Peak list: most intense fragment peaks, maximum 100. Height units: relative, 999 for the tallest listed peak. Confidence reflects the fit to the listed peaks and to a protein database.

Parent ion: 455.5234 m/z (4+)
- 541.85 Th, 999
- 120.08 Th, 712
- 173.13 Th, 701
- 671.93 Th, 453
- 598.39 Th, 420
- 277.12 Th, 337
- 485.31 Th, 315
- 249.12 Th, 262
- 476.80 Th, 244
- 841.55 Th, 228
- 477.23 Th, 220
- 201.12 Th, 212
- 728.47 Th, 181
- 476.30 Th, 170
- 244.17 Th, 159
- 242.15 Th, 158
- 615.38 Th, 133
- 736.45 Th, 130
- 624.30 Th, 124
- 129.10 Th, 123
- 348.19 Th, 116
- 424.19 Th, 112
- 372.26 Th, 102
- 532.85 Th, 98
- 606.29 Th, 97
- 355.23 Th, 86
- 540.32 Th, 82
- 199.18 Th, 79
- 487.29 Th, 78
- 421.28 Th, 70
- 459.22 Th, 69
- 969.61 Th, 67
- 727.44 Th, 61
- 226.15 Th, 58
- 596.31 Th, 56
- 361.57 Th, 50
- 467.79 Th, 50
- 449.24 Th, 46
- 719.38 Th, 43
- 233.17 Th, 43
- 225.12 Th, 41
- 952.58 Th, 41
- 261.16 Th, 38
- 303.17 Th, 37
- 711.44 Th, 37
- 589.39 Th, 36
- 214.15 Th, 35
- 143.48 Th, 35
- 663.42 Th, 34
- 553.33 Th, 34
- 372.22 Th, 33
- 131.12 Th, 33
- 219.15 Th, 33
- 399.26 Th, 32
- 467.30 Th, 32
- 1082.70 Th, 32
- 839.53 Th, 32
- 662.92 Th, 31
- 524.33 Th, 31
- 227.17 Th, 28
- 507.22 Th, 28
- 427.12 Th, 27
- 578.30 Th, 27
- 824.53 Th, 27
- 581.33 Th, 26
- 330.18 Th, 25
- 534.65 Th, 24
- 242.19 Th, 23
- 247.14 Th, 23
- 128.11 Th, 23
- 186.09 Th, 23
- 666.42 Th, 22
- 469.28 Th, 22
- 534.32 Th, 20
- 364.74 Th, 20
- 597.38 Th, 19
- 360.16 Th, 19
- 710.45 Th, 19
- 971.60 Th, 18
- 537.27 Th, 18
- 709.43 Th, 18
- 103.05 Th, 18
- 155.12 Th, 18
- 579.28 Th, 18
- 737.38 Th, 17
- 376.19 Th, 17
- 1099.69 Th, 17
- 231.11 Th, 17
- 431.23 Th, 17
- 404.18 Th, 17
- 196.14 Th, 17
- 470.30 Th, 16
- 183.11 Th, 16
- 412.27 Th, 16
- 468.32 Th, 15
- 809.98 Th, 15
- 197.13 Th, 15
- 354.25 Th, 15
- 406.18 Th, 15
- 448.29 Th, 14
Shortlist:
- TVFEFLIQLLKDKPK, 0.99
Chemical formula: C88H143N19O22
Monoisotopic mass: 1818.0655 Da
Error: -0.6 ppm
Bonds covered: 12 of 14
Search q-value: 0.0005
From protein: Condensin complex subunit 1 (dpy-28, Q9U2M1)
Position in protein: 1296-1310
Taxon: Caenorhabditis elegans
Residues whose order the peaks leave open: T1-V2, P14-K15
Marked peaks: y2 = 244.17, y3 = 372.26, y4 = 487.29, y5 = 615.38, y6 = 728.47, y6++ = 364.74, y7 = 841.55, y7++ = 421.28, y8 = 969.61, y8++ = 485.31, y9 = 1082.70, y9++ = 541.85, y9+++ = 361.57, y10++ = 598.39, y10+++ = 399.26, y11++ = 671.93, y11+++ = 448.29, y12++ = 736.45, y13++ = 809.98, y13+++ = 540.32, b2 = 201.12, b3 = 348.19, b4 = 477.23, b5 = 624.30, b6 = 737.38, y1-H2O = 129.10, y2-H2O = 226.15, y3-H2O = 354.25, y3-NH3 = 355.23, y4-H2O = 469.28, y5-H2O = 597.38, y6-H2O = 710.45, y6-NH3 = 711.44, y7-NH3 = 824.53, y7-H2O++ = 412.27, y8-NH3 = 952.58, y8-H2O++ = 476.30, y8-NH3++ = 476.80, y9-H2O++ = 532.85, y10-H2O++ = 589.39, y11-H2O++ = 662.92, y12-H2O++ = 727.44, b2-H2O = 183.11, b3-H2O = 330.18, b4-H2O = 459.22, b5-H2O = 606.29, b6-H2O = 719.38, a2 = 173.13, a4 = 449.24, a5 = 596.31, int(LI-CO) = 199.18, int(IQ-CO) = 214.15, int(VF-CO) = 219.15, int(LI) = 227.17, int(FL-CO) = 233.17, int(IQ) = 242.15, int(LK) = 242.19, int(VF) = 247.14, int(FE-CO) = 249.12, int(FL) = 261.16, int(FE) = 277.12, int(KDK) = 372.22, int(VFE) = 376.19, int(FEF-H2O) = 406.18, int(FEF) = 424.19, int(LIQL) = 468.32, int(LLKD) = 470.30, int(FEFL) = 537.27, imm. F = 120.08, y11-H2O++ M+1 = 663.42

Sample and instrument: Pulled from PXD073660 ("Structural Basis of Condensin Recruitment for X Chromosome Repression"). This sample is of Caenorhabditis elegans origin. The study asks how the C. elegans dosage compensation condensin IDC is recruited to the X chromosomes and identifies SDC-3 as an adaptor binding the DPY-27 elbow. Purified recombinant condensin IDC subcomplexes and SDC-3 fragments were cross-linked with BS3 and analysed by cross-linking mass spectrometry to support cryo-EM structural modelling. Sample conditions: treatment: BS3 cross-linking; dose: 0.5 mM BS3; extract: in-gel trypsin digest of cross-linked bands. Proteins were digested with trypsin. Acquisition was done on Orbitrap Ascend.